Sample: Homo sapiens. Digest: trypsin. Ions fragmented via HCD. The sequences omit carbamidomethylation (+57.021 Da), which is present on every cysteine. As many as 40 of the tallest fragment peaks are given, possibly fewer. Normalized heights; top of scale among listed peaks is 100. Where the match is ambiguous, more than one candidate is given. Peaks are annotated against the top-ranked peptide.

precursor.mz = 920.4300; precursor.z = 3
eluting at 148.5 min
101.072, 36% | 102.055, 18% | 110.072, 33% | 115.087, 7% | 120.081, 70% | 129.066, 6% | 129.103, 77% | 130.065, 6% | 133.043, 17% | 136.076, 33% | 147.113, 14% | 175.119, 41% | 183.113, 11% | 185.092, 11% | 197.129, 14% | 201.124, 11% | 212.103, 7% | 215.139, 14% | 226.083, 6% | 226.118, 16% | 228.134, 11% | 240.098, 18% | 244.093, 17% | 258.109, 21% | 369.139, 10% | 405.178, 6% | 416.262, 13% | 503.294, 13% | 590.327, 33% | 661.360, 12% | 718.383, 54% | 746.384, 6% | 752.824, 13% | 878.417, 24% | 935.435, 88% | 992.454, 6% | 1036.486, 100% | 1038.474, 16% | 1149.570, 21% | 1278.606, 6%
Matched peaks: y_11 = 1036.486; y_10 = 935.435; Imm-F = 120.081; y_8 = 718.383; y_1 = 175.119; Imm-Q = 101.072; y_6 = 590.327; y_9 = 878.417; y_12 = 1149.570; internal EQ = 258.109; Imm-E = 102.055; internal EQ-H2O = 240.098; internal DQ = 244.093; Imm-C(cam) = 133.043; internal IT-H2O = 197.129; internal IT = 215.139; y_5 = 503.294; y_4 = 416.262; y_7 = 661.360; b_2 = 228.134; y_13 = 1278.606; b_7 = 746.384; internal QFE = 405.178; internal GA = 129.066
First choice: LNKGEGFSDQFEQEITGCGASSGALR at M+1
Conf.: 90%
Modified residues: only the fixed ones
Calculated monoisotopic mass: 2757.2664 Da
Matched intensity: 70%
Organism: Homo sapiens
Measured neutral mass: 2758.268 Da (M+1 peak)